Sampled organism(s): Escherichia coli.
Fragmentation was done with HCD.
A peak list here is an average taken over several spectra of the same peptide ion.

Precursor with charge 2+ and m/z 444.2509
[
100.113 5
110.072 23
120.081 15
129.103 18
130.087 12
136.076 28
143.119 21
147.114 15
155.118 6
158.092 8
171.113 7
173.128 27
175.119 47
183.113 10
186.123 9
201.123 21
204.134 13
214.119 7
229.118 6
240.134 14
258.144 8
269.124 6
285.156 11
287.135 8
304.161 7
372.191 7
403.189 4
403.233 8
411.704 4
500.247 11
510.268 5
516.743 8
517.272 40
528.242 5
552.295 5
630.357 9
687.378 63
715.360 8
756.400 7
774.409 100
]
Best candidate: LSGINVER - 99%
Modifications: none; Elemental formula: C37H66N12O13; Explained intensity: 72%; Cleavages seen: 7 of 7; Source protein: Xylose transport system permease protein XylH (xylH, P0AGI4); Location: 280-287; Order taken from the database: none
Identified fragments:
| m/z | ion |
|---|---|
| 143.119 | int(GI-28) |
| 158.092 | y1-17 |
| 171.113 | int(GI) |
| 173.128 | a2 |
| 175.119 | y1 |
| 183.113 | b2-18 |
| 186.123 | int(NV-28) |
| 201.123 | b2 |
| 214.119 | int(NV) |
| 229.118 | int(VE) |
| 240.134 | b3-18 |
| 258.144 | b3 |
| 285.156 | int(GIN) |
| 287.135 | y2-17 |
| 304.161 | y2 |
| 372.191 | int(SGIN) |
| 403.233 | y3 |
| 500.247 | y4-17 |
| 517.272 | y4 |
| 630.357 | y5 |
| 687.378 | y6 |
| 756.400 | y7-18 |
| 774.409 | y7 |